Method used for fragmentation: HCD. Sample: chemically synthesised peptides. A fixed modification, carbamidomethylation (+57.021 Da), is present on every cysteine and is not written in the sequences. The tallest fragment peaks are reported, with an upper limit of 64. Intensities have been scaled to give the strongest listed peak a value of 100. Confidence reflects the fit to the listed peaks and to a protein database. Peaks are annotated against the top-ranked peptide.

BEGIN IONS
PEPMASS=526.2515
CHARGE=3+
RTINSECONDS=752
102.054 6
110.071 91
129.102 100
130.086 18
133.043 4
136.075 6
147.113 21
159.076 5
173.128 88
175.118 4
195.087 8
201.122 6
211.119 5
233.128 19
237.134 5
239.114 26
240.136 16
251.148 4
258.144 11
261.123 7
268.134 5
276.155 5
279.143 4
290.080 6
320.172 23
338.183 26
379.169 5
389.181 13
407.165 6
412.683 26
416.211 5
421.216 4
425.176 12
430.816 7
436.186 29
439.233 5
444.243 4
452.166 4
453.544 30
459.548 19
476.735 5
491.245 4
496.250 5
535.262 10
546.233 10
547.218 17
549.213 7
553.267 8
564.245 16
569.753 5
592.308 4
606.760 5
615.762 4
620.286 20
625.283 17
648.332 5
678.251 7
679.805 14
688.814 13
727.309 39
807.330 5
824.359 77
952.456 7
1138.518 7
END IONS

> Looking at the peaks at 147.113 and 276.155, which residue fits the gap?
The spacing comes out at 129.042. That corresponds to glutamate (E), residue mass 129.043.

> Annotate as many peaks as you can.
y1-H2O+ at 129.102; immonium H at 110.071; a2+ at 173.128; y6+ at 824.359; y5+ at 727.309; y3+ at 436.186; int(HT) at 239.114; b3+ at 338.183; y6++ at 412.683; b3-H2O+ at 320.172; y1+ at 147.113; y10++ at 620.286; y11+++ at 459.548; int(PY-CO) at 233.128; y1-NH3+ at 130.086; y4-NH3+ at 547.218; y4+ at 564.245; y11-H2O++ at 679.805; int(PYQ) at 389.181; y11++ at 688.814; int(HTGE) at 425.176; y2-H2O+ at 258.144; y4-H2O+ at 546.233; int(PYQC) at 549.213; y7+ at 952.456; int(PYQCE) at 678.251; y9+ at 1138.518; int(PY) at 261.123; immonium E at 102.054; b2+ at 201.122; int(CE) at 290.080; immonium Y at 136.075; y2+ at 276.155; int(TG) at 159.076; y7++ at 476.735; int(TGEK) at 416.211; b5+ at 496.250; y6-NH3+ at 807.330; int(HT-CO) at 211.119; b4+ at 439.233; b4-H2O+ at 421.216; int(IH) at 251.148; immonium C(cam) at 133.043

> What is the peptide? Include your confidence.
SIHTGEKPYQCEK 99%